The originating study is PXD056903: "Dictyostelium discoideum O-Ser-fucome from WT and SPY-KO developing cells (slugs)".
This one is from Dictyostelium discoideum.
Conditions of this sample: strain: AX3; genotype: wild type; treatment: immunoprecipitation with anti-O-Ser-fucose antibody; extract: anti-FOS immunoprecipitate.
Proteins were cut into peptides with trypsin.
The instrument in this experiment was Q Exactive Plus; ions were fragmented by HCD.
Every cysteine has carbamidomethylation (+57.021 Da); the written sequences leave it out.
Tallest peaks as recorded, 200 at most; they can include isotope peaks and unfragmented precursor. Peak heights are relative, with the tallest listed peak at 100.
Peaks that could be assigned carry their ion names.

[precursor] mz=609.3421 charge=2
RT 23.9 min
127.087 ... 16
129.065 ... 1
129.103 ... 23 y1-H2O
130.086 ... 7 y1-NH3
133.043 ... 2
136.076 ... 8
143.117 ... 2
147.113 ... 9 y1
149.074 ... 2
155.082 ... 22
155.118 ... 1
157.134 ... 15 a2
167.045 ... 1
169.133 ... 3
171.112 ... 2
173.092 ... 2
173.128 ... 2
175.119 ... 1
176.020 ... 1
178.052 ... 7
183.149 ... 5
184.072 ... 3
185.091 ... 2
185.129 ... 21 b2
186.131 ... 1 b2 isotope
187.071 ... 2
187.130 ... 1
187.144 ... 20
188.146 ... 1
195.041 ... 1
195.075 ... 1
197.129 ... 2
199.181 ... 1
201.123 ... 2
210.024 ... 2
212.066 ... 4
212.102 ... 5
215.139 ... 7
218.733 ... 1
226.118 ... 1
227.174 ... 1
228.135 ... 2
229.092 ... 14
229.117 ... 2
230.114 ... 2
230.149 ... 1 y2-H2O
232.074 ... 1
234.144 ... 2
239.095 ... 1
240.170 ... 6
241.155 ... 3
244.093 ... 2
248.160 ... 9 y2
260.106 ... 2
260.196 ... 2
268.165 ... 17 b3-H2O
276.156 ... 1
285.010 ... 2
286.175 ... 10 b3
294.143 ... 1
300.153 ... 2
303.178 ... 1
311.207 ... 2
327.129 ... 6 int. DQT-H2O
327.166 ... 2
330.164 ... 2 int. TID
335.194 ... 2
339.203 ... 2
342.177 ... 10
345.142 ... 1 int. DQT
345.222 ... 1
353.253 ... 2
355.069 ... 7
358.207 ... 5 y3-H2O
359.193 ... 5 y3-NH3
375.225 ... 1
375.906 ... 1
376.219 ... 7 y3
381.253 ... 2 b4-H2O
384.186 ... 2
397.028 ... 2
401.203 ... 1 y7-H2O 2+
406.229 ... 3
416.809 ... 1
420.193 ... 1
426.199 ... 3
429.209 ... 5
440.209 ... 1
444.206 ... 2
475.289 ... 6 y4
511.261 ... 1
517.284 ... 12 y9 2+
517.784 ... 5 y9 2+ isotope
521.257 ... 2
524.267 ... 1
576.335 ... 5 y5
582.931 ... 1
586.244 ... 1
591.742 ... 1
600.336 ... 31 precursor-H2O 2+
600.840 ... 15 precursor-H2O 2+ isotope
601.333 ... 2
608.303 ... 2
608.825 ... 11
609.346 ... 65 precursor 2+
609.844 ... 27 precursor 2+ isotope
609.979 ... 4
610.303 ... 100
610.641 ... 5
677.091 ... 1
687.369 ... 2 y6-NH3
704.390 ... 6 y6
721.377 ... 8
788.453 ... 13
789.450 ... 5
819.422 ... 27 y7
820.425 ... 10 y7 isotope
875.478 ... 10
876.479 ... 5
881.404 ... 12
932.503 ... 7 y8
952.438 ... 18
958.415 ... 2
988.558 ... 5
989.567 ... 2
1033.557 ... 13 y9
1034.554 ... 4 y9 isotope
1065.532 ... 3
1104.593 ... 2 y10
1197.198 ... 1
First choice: LATIDQTVQTK (high, 99%)
Modified residues: none | Elemental formula: C52H92N14O19 | Mass error: +2.7 ppm | Matched intensity: 46% | Protein: Uncharacterized protein (DDB_G0281263, Q54U57) | Measured neutral mass: 1216.670 Da